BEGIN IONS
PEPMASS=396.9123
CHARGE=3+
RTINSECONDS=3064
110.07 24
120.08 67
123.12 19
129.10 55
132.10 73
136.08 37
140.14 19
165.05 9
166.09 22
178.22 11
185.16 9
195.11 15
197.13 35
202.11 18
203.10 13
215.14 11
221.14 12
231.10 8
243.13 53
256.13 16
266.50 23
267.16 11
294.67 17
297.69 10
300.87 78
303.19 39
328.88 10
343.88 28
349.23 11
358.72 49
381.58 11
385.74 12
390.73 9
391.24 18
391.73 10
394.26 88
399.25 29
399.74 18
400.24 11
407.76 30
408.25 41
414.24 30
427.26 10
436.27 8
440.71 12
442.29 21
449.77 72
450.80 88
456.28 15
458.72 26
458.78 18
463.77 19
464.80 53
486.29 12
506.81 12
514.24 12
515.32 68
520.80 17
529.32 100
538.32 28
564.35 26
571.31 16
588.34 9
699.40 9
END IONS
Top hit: RQRFKVLEL (confidence 99%)
Molecular formula: C54H93N17O13
Error: +1.0 ppm
Intensity explained: 34%
Backbone bonds with an ion: 6 of 8
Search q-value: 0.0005
Observed mass: 1187.715 Da
Residues the ladder does not order: R1-R3
Assignments: 529.32 (b8 2+); 132.10 (y1); 120.08 (immonium F); 464.80 (b7 2+); 243.13 (y2-H2O); 358.72 (b5 2+); 408.25 (b6 2+); 399.25 (b6-H2O 2+); 391.24 (p-NH3 3+); 399.74 (b6-NH3 2+); 294.67 (b4 2+); 520.80 (b8-NH3 2+); 571.31 (b4-NH3); 456.28 (b7-NH3 2+); 221.14 (b3 2+); 588.34 (b4); 699.40 (b5-NH3)

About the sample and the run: Organism of origin: Homo sapiens. Experimental condition: extract: HLA-I bound peptides (immunoprecipitation). Digestion protocol: none (no protease). Peptides were fragmented with HCD and the spectra were recorded on Orbitrap Fusion Lumos.